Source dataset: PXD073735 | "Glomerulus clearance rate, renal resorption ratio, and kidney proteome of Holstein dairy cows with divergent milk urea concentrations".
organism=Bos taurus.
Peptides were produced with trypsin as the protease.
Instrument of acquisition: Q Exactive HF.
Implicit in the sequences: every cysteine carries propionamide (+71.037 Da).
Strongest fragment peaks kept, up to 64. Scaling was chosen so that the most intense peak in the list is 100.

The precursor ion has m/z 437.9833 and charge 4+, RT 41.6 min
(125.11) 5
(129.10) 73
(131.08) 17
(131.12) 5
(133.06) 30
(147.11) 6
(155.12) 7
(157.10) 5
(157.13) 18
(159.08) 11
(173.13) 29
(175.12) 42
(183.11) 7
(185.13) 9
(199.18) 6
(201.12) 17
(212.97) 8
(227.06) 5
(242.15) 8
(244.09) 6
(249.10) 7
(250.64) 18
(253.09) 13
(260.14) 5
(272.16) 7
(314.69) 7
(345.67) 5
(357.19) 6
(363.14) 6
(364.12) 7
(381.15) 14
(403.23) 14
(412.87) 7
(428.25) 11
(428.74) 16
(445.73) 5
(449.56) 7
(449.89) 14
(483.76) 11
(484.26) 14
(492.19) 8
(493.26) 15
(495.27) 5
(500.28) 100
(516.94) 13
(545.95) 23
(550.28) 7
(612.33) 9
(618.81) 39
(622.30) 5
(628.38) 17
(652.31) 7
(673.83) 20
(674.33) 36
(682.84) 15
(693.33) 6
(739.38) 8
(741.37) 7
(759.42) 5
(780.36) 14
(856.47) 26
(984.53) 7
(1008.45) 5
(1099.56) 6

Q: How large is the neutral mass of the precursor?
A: Take the m/z, subtract 1.00728, multiply what remains by 4, and you get 1747.904 Da.

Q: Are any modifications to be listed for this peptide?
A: No modification to report.

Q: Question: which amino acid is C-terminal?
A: R = arginine.

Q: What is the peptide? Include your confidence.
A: LSAIQHDQPMKPLDR, 99%

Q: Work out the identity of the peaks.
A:
131.08  int SA-CO
157.13  int AI-CO
159.08  int SA
173.13  a2
175.12  y1
183.11  b2-H2O
185.13  int AI
201.12  b2
242.15  int IQ
244.09  int DQ
250.64  y4²⁺
253.09  int HD
260.14  int MK
272.16  b3
314.69  y5²⁺
357.19  int PMK
381.15  int QHD
403.23  y3
412.87  y10³⁺
428.74  y7²⁺
449.56  b12³⁺
483.76  y8-H2O²⁺
484.26  y8-NH3²⁺
493.26  y12³⁺
500.28  y4
516.94  y13³⁺
545.95  y14³⁺
550.28  y9²⁺
618.81  y10²⁺
628.38  y5
673.83  y11-H2O²⁺
674.33  y11-NH3²⁺
682.84  y11²⁺
739.38  y12²⁺
759.42  y6
856.47  y7
984.53  y8
1099.56  y9

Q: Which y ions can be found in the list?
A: y1, y3, y4, y5, y6, y7, y8, y9, y10, y11, y12, y13 and y14.